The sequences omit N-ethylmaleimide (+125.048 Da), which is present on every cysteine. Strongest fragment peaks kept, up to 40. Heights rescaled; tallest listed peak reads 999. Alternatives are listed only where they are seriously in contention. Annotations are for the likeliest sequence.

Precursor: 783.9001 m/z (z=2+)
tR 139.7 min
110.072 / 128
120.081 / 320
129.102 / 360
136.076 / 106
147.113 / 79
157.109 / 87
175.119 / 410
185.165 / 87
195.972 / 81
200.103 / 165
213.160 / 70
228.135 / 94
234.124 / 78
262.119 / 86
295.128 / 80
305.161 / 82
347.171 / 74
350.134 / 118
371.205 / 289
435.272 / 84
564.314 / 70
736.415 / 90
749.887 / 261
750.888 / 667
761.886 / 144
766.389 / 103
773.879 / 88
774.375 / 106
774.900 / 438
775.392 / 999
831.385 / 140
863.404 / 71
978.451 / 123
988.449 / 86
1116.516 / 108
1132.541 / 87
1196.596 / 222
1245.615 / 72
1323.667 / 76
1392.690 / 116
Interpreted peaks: y1 175.119; y3 435.272; y6 736.415; y10 1196.596; b3 371.205; b7 831.385; b8 978.451; b11 1245.615; b12 1392.690; y1-H2O 157.109; y2-NH3 305.161; p-H2O++ 774.900; p-NH3++ 775.392; imm(F) 120.081
Rank 1: RVDTTEEFPGLFR
Probability: 99%
Precursor mass error: +1.2 ppm
Share of listed intensity explained: 50%
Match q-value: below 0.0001
Observed mass: 1565.786 Da

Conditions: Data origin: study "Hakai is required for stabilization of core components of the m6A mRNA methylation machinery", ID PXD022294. The sample comes from Drosophila melanogaster. Sample details: strain: S2R+; material: cells; genotype: control knockdown (lacZ dsRNA). Enzyme: trypsin. Instrument used: Q Exactive Plus. Fragmentation used: HCD.